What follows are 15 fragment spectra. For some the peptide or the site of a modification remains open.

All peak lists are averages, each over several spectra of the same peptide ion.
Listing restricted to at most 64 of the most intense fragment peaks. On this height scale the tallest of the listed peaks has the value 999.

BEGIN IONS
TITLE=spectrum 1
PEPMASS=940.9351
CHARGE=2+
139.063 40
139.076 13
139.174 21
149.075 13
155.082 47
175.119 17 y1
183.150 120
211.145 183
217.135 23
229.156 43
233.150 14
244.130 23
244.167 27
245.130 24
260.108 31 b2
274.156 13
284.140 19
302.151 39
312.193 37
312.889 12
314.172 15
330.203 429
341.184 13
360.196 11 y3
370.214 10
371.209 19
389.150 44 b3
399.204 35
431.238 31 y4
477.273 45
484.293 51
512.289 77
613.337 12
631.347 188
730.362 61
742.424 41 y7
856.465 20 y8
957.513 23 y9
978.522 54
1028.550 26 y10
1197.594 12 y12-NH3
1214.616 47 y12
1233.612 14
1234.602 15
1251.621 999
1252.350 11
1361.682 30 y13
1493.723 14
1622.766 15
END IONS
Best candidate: MQEMFGEATNPTIAQGR 90%
Species: Escherichia coli; Residues whose order the peaks leave open: M1-Q2, G6-E7, P11-I13, Q15-G16

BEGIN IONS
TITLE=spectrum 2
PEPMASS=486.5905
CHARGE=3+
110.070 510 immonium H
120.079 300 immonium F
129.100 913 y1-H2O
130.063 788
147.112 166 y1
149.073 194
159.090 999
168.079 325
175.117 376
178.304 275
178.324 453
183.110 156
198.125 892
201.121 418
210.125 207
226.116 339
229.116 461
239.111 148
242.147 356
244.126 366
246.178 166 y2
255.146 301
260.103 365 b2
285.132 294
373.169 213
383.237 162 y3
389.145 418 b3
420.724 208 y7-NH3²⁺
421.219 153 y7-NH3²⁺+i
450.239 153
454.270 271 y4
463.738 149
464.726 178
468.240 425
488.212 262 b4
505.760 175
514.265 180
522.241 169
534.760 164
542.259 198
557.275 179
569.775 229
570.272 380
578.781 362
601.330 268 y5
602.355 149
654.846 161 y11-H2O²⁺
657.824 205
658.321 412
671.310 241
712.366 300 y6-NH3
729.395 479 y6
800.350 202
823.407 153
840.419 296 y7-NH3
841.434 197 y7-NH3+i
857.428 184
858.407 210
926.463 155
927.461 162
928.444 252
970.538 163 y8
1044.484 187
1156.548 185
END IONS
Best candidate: MQEVLQQFAHVK 99%
Species: Escherichia coli; Residues whose order the peaks leave open: M1-Q2, L5-Q6

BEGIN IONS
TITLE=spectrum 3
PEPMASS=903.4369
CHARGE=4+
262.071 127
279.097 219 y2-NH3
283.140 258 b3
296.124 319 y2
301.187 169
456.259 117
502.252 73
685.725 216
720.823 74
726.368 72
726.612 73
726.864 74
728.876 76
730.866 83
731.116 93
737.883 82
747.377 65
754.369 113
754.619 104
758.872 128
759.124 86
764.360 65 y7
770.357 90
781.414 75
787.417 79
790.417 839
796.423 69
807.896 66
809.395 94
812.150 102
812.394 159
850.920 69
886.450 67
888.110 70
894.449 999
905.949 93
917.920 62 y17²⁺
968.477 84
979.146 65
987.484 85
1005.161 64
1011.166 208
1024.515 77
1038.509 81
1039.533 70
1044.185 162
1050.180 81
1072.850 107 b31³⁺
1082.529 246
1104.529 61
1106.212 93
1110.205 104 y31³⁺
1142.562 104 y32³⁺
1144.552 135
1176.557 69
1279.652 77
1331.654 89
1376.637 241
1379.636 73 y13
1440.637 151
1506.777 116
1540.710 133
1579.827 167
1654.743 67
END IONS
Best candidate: NAPPPTKPVETQTQSTVPDKN(+0.98)DRATGDGPSQVNY 55%

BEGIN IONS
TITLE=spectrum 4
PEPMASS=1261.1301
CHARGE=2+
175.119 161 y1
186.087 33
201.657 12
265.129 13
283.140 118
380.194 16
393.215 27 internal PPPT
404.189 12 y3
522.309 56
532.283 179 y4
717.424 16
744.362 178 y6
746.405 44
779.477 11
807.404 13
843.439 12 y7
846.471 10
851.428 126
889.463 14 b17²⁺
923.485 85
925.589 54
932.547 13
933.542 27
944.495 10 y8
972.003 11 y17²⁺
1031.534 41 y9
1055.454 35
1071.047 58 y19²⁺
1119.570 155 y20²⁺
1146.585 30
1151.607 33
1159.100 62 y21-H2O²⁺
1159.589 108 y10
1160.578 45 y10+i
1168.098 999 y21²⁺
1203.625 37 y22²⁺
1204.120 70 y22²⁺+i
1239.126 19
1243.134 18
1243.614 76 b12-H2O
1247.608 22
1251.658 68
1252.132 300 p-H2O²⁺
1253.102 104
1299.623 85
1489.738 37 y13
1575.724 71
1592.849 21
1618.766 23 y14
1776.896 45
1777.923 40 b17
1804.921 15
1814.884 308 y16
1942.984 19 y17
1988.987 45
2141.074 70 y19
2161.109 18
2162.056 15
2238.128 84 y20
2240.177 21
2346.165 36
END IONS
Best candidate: N(+0.98)APPPTKPVETQTQSTVPDKNDR 99%
Species: Escherichia coli; Residues whose order the peaks leave open: P5-T6, P8-V9, T11-T13, P18-D19, N21-D22

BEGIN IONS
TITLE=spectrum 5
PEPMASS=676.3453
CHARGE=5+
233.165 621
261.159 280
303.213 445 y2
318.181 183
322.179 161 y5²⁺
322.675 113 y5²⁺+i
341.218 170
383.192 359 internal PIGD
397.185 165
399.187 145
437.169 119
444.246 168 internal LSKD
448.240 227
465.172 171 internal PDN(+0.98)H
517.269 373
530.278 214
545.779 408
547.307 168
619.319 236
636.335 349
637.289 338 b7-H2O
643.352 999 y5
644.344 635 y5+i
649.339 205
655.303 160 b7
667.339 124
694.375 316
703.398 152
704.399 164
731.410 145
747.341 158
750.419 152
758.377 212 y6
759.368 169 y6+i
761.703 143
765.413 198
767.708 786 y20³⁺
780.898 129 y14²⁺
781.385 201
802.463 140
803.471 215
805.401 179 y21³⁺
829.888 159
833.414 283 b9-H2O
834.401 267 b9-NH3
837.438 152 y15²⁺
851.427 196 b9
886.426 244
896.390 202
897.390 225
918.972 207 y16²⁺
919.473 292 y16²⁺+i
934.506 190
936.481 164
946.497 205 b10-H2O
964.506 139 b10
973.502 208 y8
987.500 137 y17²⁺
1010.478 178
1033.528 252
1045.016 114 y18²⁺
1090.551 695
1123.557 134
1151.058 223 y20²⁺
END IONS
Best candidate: NTPIGDGPVLLPDN(+0.98)HYLSTQSALSKDPNEKR 90%
Residues whose order the peaks leave open: N1-G7, P8-V9, P12-D13, S18-L23, S24-K25, P27-E29, K30-R31

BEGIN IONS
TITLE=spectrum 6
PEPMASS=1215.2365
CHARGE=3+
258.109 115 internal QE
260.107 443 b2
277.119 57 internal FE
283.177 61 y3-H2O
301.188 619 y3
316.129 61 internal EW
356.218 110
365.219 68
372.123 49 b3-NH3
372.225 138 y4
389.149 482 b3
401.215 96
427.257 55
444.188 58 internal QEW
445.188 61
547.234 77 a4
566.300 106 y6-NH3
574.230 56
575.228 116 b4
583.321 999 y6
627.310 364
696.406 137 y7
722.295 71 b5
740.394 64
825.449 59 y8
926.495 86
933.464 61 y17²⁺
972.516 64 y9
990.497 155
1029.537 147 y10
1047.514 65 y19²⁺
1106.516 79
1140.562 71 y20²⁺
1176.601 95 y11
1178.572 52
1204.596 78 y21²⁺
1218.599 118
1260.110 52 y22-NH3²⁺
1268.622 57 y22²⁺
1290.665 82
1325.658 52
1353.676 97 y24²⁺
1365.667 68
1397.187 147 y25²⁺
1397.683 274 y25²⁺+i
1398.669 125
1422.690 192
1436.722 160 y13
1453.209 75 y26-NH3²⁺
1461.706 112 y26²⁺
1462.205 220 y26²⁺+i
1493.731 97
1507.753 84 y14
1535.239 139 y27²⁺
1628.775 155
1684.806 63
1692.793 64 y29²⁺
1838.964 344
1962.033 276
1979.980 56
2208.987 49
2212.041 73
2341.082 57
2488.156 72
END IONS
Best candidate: MQEWFESGLQQWDISRDAPYFGFEIPNAPGK 99%
Species: Escherichia coli; Residues whose order the peaks leave open: M1-Q2, G8-L9, D13-I14, S15-D17, P19-Y20, P26-N27, P29-K31

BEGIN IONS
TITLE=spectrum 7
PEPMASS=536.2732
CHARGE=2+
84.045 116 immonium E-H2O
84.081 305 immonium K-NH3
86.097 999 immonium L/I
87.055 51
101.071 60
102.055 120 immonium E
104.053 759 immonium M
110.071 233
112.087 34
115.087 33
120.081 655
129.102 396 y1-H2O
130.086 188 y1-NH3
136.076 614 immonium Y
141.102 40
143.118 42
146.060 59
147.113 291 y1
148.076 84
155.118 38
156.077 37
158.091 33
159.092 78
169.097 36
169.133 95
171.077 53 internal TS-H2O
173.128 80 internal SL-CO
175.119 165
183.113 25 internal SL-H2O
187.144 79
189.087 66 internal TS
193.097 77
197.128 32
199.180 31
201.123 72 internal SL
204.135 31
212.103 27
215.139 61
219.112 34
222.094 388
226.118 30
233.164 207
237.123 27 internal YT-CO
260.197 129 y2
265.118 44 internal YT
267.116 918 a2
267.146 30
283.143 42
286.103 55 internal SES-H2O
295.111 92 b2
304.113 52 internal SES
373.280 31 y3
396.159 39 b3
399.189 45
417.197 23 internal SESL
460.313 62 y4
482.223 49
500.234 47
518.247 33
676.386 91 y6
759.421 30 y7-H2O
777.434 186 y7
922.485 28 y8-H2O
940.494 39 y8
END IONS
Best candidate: MYTSESLIK 99%
Species: Escherichia coli; Residues whose order the peaks leave open: S4-E5

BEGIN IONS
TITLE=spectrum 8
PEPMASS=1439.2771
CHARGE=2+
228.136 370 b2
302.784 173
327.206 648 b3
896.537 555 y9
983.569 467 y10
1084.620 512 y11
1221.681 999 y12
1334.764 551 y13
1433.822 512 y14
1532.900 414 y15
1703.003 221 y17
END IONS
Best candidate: NLVLDIDYNDAVVVIHTSPGAAQLIAR 90%
Species: Escherichia coli; Residues whose order the peaks leave open: N1-L2, L4-D10, A11-V12, P19-R27

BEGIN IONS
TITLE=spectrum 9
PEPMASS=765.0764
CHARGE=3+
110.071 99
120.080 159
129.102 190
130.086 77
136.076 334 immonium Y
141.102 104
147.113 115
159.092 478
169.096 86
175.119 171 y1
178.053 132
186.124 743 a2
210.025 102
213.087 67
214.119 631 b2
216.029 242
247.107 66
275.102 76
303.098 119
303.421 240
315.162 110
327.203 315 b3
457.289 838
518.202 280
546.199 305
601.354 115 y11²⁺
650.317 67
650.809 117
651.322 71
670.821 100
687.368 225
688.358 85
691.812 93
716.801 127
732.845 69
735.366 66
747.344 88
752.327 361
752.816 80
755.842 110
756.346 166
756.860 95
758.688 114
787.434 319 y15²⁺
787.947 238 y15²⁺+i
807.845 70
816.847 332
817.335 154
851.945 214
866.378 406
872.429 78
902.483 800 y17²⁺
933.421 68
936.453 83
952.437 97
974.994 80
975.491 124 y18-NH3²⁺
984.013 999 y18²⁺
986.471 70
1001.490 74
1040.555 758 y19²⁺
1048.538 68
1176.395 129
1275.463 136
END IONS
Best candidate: NVLYTESIGDETIAKTAGRVR 90%
Residues whose order the peaks leave open: N1-V2, T5-E6, S7-D10, E11-V20

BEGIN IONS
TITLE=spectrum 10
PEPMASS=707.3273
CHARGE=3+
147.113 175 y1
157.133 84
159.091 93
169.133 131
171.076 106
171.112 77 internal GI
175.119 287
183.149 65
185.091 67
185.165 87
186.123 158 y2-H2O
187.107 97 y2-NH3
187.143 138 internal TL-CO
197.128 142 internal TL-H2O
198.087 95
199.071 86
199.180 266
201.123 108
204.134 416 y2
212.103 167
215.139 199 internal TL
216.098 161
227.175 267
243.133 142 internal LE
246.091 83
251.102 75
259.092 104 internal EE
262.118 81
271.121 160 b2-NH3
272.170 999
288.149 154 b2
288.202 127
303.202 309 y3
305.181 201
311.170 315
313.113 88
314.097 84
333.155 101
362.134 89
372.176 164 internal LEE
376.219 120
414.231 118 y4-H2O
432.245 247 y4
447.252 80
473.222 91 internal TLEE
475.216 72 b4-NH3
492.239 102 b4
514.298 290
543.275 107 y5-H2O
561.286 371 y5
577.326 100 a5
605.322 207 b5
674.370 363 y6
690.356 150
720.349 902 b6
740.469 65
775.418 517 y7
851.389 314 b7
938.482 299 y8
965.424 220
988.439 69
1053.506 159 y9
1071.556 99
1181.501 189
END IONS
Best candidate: MRFGIDMN(+0.98)TDYTLEEVGK 99%
Species: Escherichia coli; Residues whose order the peaks leave open: M1-R2, F3-G4, N8-T9

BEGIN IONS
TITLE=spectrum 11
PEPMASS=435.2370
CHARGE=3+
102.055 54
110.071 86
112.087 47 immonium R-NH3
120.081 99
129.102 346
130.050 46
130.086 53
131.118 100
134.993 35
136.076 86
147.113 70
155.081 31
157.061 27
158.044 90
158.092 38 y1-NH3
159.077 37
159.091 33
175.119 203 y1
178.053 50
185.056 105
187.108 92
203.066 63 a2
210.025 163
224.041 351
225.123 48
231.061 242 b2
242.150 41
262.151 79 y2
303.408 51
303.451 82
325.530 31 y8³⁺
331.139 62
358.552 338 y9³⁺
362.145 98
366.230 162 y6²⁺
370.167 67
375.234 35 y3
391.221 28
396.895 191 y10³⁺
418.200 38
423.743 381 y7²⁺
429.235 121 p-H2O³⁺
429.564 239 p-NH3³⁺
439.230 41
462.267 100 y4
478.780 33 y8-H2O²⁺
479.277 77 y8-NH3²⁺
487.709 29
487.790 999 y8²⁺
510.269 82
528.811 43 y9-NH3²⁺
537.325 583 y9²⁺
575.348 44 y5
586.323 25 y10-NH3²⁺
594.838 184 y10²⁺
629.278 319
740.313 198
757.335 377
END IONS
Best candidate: N(+0.98)DVKDRISISR 99%
Species: Escherichia coli; Residues whose order the peaks leave open: none

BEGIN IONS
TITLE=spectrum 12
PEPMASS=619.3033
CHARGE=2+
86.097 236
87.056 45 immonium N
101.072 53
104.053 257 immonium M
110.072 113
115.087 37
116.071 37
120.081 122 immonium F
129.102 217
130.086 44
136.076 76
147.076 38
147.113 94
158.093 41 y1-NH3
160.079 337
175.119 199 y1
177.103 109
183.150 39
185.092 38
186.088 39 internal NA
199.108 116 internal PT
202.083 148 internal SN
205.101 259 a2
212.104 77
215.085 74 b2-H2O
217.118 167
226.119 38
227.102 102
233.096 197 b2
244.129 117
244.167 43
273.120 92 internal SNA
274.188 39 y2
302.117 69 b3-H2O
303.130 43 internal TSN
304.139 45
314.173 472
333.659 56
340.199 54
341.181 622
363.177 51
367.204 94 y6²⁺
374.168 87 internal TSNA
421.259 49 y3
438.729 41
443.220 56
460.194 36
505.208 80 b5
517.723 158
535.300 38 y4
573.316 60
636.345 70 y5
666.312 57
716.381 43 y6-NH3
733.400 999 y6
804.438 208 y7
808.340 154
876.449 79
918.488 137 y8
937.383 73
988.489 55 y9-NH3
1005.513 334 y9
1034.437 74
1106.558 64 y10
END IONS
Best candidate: MTSNAPTNFVR 99%
Residues whose order the peaks leave open: none

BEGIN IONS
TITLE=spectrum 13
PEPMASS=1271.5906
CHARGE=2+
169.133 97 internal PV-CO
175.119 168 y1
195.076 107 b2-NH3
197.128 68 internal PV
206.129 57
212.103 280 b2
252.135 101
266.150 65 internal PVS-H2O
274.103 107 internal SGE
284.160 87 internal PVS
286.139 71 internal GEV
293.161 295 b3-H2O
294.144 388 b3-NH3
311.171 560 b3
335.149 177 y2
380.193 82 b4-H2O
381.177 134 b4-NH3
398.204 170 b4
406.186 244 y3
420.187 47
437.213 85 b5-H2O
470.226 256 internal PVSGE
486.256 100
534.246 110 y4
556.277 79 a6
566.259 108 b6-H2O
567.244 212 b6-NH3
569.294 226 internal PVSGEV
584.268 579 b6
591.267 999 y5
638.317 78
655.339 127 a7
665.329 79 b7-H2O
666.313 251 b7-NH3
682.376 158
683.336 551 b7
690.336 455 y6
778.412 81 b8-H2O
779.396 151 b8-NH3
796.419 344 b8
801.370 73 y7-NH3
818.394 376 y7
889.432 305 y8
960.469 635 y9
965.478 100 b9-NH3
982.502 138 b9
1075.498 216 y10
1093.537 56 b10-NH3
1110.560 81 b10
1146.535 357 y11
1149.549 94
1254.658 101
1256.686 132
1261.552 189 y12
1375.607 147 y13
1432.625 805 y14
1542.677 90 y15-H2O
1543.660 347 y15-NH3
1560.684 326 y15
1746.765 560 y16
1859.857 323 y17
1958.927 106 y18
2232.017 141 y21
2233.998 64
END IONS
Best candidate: NPVSGEVLWQGNDADAAQVGQAC(+57.02)R 99%
Residues whose order the peaks leave open: N1-P2, G5-E6

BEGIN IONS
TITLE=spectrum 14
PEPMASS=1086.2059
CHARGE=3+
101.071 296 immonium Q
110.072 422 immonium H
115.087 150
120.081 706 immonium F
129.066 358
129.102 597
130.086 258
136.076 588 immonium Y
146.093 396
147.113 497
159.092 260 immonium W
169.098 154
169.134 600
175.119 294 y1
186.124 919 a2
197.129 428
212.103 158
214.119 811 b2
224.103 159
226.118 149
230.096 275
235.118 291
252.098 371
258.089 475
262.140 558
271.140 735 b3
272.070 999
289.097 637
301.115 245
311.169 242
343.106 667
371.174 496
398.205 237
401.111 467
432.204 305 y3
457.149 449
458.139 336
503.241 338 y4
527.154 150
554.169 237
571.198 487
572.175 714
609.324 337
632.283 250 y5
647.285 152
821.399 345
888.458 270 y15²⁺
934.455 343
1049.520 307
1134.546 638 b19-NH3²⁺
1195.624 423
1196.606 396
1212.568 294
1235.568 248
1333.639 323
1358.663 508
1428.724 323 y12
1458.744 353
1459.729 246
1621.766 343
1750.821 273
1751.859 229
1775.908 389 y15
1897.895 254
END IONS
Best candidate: NVGMVFQQYN(+0.98)LWPHLTVQQNLIEAPC(+57.02)R 90%
Species: Escherichia coli; Residues whose order the peaks leave open: N1-V2, M4-W12, P13-L15, T16-I22, P25-C26

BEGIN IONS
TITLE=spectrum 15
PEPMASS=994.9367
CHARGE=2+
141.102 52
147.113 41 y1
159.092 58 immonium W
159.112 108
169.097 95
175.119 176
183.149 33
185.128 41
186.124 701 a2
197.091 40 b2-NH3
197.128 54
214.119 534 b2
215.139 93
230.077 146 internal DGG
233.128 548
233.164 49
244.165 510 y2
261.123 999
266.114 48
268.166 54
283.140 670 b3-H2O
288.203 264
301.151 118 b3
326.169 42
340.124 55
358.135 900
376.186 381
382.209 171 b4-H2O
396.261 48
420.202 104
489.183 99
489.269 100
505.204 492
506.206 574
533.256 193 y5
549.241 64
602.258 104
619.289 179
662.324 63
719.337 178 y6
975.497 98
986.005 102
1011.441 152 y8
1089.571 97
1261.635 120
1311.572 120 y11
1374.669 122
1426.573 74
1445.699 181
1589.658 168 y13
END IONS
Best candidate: NVSVYDGGWYEWSSDPK 99%
Species: Escherichia coli; Residues whose order the peaks leave open: N1-V2, Y5-D6, G7-W9, Y10-E11, S13-D15

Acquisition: Source species: Escherichia coli. The fragments were produced by HCD.